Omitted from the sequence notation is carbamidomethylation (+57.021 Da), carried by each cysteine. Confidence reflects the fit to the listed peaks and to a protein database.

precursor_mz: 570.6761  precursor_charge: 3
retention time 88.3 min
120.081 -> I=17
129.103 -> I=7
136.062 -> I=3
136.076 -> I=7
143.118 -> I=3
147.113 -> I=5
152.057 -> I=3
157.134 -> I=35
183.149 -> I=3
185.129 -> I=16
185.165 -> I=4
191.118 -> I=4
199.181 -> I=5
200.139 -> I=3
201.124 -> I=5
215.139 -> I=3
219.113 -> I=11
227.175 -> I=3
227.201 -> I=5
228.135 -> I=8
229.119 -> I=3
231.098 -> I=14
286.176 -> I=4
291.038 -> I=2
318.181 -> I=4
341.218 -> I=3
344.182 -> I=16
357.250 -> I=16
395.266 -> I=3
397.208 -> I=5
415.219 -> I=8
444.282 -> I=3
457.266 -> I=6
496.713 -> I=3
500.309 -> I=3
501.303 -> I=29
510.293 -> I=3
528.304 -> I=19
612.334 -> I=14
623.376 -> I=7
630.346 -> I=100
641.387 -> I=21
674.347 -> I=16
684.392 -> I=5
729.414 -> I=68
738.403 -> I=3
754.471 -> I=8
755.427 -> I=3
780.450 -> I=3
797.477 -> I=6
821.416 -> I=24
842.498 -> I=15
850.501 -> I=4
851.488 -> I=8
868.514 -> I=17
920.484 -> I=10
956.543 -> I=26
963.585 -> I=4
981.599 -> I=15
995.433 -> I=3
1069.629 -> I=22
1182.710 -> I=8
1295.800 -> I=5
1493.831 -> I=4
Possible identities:
#1 AITQ(deam)LILNLVEGSPIK: 99%
Formula: C78H136N18O24 | Precursor mass error: +5.2 ppm | Precursor neutral mass: 1709.006 Da | Order not fixed by the main ion series: A1-I2, P14-I15
Marked peaks: y1-H2O (129.103) | y1 (147.113) | a2 (157.134) | b2 (185.129) | int. LI-CO (199.181) | int. LN-CO (200.139) | int. VE-CO (201.124) | int. IT (215.139) | int. LI (227.175) | int. LN (228.135) | int. VE (229.119) | int. TQ(deam) (231.098) | b3 (286.176) | int. ILN (341.218) | int. ITQ(deam) (344.182) | y3 (357.250) | b4-H2O (397.208) | b4 (415.219) | y4 (444.282) | int. ITQ(deam)L (457.266) | a5 (500.309) | y5 (501.303) | b5-H2O (510.293) | b5 (528.304) | y6-H2O (612.334) | b6-H2O (623.376) | y6 (630.346) | b6 (641.387) | y7 (729.414) | b7 (754.471) | y8 (842.498) | b8-H2O (850.501) | b8-NH3 (851.488) | b8 (868.514) | y9 (956.543) | b9-H2O (963.585) | b9 (981.599) | y10 (1069.629) | y11 (1182.710) | y12 (1295.800)

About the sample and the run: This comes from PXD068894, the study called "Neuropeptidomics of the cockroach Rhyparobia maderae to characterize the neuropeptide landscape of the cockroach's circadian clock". Neuropeptidomics of the Madeira cockroach nervous system to catalogue neuropeptides present in the circadian clock (accessory medulla). Pooled extracts of brain/retrocerebral complex and accessory medulla tissue were analysed by nanoLC-Orbitrap MS and matched against transcriptome-predicted precursors. Conditions of this sample: organism: Rhyparobia maderae; material: accessory medulla; health: healthy adult male; extract: 50% methanol, 1% formic acid. Digestion enzyme: trypsin. MS instrument: Q Exactive Plus.